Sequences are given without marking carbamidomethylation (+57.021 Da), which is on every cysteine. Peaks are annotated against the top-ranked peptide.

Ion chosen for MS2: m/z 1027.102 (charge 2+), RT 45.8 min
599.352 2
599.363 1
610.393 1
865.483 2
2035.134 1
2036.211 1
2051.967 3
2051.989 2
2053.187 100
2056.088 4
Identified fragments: 599.35: y5, 865.48: y15(2+), 610.39: b6, 2053.19: prec
Potential peptides:
1. LPIGTKDVLQNFKPDVIR - 0.60

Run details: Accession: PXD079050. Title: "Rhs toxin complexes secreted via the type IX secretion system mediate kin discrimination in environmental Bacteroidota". Sample source (organism): Chryseobacterium nematophagum. The sample: material: culture supernatant (secreted proteins); time: overnight culture; extract: TCA precipitation. Digestion was done with trypsin. The mass spectrometer used for acquisition was timsTOF HT.